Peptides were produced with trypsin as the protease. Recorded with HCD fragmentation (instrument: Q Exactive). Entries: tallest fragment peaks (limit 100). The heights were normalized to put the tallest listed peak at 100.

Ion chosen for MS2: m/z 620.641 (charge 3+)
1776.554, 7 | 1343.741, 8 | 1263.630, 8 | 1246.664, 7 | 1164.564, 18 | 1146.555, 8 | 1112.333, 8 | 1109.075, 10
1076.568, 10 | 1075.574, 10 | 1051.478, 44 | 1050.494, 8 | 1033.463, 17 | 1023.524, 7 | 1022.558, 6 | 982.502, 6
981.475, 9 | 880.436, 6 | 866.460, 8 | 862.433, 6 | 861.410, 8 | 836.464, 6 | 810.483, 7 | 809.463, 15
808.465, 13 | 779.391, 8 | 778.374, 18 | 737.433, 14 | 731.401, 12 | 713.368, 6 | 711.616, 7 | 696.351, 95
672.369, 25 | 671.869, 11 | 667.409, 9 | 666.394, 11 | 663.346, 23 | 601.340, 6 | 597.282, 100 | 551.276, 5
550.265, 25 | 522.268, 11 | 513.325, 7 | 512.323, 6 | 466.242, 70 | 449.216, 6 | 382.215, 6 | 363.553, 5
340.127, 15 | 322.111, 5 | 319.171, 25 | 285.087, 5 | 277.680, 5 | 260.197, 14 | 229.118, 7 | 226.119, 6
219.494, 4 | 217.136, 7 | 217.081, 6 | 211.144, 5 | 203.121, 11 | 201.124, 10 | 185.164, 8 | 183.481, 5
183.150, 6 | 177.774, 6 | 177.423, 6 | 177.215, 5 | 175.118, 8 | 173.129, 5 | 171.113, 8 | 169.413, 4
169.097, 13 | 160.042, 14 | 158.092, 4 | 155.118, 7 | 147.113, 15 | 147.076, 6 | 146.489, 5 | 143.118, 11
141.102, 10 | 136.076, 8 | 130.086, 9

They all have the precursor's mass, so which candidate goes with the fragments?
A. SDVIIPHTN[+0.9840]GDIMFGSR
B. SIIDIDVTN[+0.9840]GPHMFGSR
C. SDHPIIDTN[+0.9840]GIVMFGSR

(C)

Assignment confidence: very high, 99%
Marked peaks: [(175.118, "y1"), (319.171, "y3"), (466.242, "y4"), (597.282, "y5"), (696.351, "y6"), (866.460, "y8"), (981.475, "y9"), (340.127, "b3"), (550.265, "b5"), (663.346, "b6"), (778.374, "b7"), (1051.478, "b10"), (1164.564, "b11"), (1263.630, "b12"), (158.092, "y1-NH3"), (449.216, "y4-NH3"), (322.111, "b3-H2O"), (861.410, "b8-H2O"), (1033.463, "b10-H2O"), (1146.555, "b11-H2O"), (522.268, "a5"), (143.118, "int GI-CO"), (171.113, "int GI"), (183.150, "int PI-CO"), (201.124, "int ID-CO"), (211.144, "int PI"), (217.081, "int DT"), (229.118, "int ID")]